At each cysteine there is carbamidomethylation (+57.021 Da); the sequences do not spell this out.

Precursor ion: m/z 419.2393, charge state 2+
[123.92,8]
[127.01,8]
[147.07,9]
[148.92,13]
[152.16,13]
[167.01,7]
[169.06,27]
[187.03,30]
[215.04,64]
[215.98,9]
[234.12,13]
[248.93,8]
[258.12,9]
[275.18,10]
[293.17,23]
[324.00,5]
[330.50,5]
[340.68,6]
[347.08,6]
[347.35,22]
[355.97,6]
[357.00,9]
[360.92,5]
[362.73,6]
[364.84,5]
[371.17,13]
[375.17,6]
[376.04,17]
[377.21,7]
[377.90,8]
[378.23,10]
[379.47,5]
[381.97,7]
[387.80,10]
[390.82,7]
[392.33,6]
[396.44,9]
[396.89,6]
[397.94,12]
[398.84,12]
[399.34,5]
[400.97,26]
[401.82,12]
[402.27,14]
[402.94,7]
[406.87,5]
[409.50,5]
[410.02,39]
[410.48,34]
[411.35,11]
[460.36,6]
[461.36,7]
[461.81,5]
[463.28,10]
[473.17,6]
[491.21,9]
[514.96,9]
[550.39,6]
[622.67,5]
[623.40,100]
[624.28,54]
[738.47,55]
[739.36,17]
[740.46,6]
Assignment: VDYLISK
Certainty: 99%
Not ruled out: none found
PTMs: none | Elemental formula: C39H64N8O12 | Intensity explained: 44% | Bonds covered: 6 of 6 | Species: Escherichia coli | Precursor neutral mass: 836.464 Da | Specificity: one end was not made by the enzyme | Order taken from the database: none
Annotated peaks:
[123.92,8] none
[127.01,8] none
[147.07,9] y1
[148.92,13] none
[152.16,13] none
[167.01,7] none
[169.06,27] none
[187.03,30] none
[215.04,64] b2
[215.98,9] none
[234.12,13] y2
[248.93,8] none
[258.12,9] none
[275.18,10] none
[293.17,23] none
[324.00,5] none
[330.50,5] none
[340.68,6] none
[347.08,6] none
[347.35,22] y3
[355.97,6] none
[357.00,9] none
[360.92,5] none
[362.73,6] none
[364.84,5] none
[371.17,13] none
[375.17,6] none
[376.04,17] none
[377.21,7] none
[377.90,8] none
[378.23,10] b3
[379.47,5] none
[381.97,7] none
[387.80,10] none
[390.82,7] none
[392.33,6] none
[396.44,9] none
[396.89,6] none
[397.94,12] none
[398.84,12] none
[399.34,5] none
[400.97,26] none
[401.82,12] none
[402.27,14] none
[402.94,7] none
[406.87,5] none
[409.50,5] none
[410.02,39] precursor-H2O^2
[410.48,34] none
[411.35,11] none
[460.36,6] y4
[461.36,7] none
[461.81,5] none
[463.28,10] a4
[473.17,6] none
[491.21,9] b4
[514.96,9] none
[550.39,6] none
[622.67,5] none
[623.40,100] y5
[624.28,54] y5 M+1
[738.47,55] y6
[739.36,17] y6 M+1
[740.46,6] none

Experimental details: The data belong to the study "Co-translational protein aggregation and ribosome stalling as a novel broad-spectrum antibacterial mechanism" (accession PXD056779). The biological source of the sample is Escherichia coli. The sample: material: cells. Cleavage enzyme: trypsin. The mass spectrometer used for acquisition was LTQ Orbitrap Elite. Expect fragment mass errors of up to 0.5 m/z.